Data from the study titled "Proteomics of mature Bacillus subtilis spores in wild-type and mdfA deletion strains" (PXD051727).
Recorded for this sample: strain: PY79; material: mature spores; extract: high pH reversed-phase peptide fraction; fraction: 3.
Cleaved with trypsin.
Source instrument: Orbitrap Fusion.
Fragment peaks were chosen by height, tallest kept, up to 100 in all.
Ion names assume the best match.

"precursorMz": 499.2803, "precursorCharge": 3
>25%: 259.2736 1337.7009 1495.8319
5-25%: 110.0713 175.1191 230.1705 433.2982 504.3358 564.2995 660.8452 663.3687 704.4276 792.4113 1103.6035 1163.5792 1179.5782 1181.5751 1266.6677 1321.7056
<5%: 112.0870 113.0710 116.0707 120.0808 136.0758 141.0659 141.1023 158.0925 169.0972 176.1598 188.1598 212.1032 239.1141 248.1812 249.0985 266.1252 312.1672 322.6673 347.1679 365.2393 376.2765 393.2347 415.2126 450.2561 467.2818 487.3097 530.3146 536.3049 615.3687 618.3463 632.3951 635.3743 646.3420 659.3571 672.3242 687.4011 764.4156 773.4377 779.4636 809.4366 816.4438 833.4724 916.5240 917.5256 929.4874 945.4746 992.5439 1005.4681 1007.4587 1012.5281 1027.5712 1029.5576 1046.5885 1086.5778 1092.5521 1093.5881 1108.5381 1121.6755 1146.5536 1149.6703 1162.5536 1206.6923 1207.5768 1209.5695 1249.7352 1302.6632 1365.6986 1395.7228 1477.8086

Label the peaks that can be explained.
175.1191	y1
347.1679	y3
704.4276	y4
833.4724	y5
1046.5885	y7
1103.6035	y8
393.2347	b1
450.2561	b2
564.2995	b3
663.3687	b4
792.4113	b5
1149.6703	b6
1206.6923	b7
158.0925	y1-NH3
687.4011	y4-NH3
816.4438	y5-NH3
1029.5576	y7-NH3
1086.5778	y8-NH3
646.3420	b4-NH3
365.2393	a1
536.3049	a3
635.3743	a4
764.4156	a5
1121.6755	a6
1495.8319	precursor
530.3146	int K(tmt)GD
659.3571	int EK(tmt)GD
112.0870	imm(R-NH3)
136.0758	imm(Y)
230.1705	tag ion

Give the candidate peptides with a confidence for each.
- (tmt)-YGNVEK(tmt)GDR: 0.99